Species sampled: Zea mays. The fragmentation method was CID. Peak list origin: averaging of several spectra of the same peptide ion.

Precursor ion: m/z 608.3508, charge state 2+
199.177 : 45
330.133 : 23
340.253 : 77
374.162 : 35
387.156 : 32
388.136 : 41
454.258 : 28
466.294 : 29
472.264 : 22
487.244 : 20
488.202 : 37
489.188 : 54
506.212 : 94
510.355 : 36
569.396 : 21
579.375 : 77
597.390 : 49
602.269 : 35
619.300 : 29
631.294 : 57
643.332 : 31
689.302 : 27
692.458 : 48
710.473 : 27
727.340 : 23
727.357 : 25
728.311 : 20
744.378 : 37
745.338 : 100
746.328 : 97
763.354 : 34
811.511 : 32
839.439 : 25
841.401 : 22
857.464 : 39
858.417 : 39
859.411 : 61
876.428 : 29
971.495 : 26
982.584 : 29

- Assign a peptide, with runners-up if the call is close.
  LIILGSITGNTN
Conf.: 99%

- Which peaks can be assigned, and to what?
  a(2) at 199.177 | y(3)-H2O at 330.133 | b(3) at 340.253 | TGNT internal at 374.162 | y(4)-H2O at 387.156 | y(4)-NH3 at 388.136 | y(5)-H2O at 488.202 | y(5)-NH3 at 489.188 | y(5) at 506.212 | b(5) at 510.355 | a(6) at 569.396 | b(6)-H2O at 579.375 | b(6) at 597.390 | y(6)-NH3 at 602.269 | y(6) at 619.300 | y(7)-NH3 at 689.302 | b(7)-H2O at 692.458 | b(7) at 710.473 | y(8)-H2O at 745.338 | y(8)-NH3 at 746.328 | y(8) at 763.354 | b(8) at 811.511 | y(9)-H2O at 858.417 | y(9)-NH3 at 859.411 | y(9) at 876.428 | y(10)-H2O at 971.495 | b(10) at 982.584

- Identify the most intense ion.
  Peak m/z 745.338 -> y(8)-H2O: the last 8 residues (GSITGNTN), charge 1+ after loss of water.

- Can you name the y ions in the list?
  y5, y6, y8 and y9.

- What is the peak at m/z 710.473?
  Assignment for m/z 710.473: b(7), i.e. the first 7 residues (LIILGSI), charge 1+.